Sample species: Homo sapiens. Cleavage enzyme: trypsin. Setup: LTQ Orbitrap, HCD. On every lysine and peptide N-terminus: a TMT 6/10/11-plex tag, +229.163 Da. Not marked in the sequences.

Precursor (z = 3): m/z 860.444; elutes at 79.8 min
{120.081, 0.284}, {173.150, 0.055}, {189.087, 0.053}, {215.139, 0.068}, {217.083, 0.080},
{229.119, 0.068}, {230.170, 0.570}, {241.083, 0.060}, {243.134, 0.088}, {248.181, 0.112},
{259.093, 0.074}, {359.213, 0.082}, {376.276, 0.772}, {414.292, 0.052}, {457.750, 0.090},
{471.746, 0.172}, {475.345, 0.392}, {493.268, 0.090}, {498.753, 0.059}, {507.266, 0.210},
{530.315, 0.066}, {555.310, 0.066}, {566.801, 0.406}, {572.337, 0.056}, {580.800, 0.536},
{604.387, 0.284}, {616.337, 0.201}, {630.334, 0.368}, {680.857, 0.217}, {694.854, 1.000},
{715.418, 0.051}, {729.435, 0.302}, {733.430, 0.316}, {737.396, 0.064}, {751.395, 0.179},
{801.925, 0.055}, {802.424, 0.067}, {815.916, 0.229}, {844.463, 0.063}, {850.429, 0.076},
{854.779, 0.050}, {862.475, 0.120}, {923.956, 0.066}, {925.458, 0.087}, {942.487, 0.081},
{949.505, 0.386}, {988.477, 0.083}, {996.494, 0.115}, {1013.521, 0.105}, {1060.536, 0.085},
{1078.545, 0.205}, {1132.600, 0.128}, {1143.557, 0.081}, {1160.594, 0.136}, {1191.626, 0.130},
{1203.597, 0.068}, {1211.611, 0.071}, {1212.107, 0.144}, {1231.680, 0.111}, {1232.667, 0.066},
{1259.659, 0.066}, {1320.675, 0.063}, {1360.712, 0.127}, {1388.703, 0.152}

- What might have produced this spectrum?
  EGRPSGEAFVELESEEEVK
Confidence: very strong, 99%
Alternatives: none

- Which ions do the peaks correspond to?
  b(11)²⁺ = 694.85; y(1) = 376.28; tag ion = 230.17; b(9)²⁺ = 580.80; y(2) = 475.35; y(6) = 949.51; b(10)²⁺ = 630.33; y(4) = 733.43; imm. F = 120.08; y(3) = 604.39; b(13)²⁺ = 815.92; b(8)²⁺ = 507.27; y(7) = 1078.55; b(12)²⁺ = 751.40; b(7)²⁺ = 471.75; b(11) = 1388.70; b(9) = 1160.59; y(8) = 1191.63; a(9) = 1132.60; a(11) = 1360.71; y(5) = 862.48; b(8)-NH3 = 996.49; b(8) = 1013.52; int. EL = 243.13; b(7)-NH3 = 925.46; y(7)-H2O = 1060.54; b(16)²⁺ = 988.48; b(1) = 359.21; b(7) = 942.49; b(9)-NH3 = 1143.56; int. ES = 217.08; b(14)-H2O²⁺ = 850.43; int. EE = 259.09; int. VE = 229.12; int. EL-CO = 215.14; b(10) = 1259.66; b(3)-NH3 = 555.31; b(15)²⁺ = 923.96; y(5)-H2O = 844.46; y(9) = 1320.68; int. EE-H2O = 241.08; b(8)-NH3²⁺ = 498.75; b(3) = 572.34; int. ES-CO = 189.09; y(4)-H2O = 715.42; p-NH3³⁺ = 854.78

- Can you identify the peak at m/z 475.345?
  It is y(2) at m/z 475.345: the last 2 residues (VK), charge 1+.

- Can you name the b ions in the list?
  b1, b3, b7, b8, b9, b10, b11, b12, b13, b15 and b16.

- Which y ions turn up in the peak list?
  y1, y2, y3, y4, y5, y6, y7, y8 and y9.

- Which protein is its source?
  Heterogeneous nuclear ribonucleoprotein H2 (HNRNPH2, P55795), residues 50 to 68.